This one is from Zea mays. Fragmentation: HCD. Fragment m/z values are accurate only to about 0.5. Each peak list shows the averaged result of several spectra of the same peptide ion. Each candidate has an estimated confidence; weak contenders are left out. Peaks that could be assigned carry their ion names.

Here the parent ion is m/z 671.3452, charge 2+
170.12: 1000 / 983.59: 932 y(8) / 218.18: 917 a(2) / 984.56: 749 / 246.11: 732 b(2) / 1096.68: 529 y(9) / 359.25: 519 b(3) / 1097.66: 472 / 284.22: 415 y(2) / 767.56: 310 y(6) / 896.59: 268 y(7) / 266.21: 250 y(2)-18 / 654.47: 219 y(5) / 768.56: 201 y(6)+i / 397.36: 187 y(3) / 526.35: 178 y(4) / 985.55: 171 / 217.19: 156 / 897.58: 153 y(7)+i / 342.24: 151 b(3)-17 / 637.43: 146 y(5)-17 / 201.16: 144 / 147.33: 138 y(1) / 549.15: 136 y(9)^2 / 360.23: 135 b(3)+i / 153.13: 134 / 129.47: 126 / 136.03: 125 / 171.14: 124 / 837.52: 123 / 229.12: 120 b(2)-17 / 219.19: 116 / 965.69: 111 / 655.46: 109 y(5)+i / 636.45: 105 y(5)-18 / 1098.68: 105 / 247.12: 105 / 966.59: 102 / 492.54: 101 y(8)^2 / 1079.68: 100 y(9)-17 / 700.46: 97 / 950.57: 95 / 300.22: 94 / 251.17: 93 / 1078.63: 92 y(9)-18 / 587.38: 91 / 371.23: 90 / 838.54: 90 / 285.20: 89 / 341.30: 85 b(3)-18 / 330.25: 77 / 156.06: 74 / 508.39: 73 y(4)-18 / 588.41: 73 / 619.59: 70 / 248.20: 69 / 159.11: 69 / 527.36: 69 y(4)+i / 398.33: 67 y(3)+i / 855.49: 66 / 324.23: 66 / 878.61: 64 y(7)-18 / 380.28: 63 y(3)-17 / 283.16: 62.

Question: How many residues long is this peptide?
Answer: Peptide length = 11 residues.

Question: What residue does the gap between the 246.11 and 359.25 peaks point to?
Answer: It works out to 113.14, which fits leucine or isoleucine (L/I) (residue mass 113.08).

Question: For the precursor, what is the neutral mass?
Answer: Multiplying (m/z − 1.00728) by 2 gives a neutral mass of 1340.676 Da.

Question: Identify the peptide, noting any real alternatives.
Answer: NMLSELQELHK
Match probability: 0.99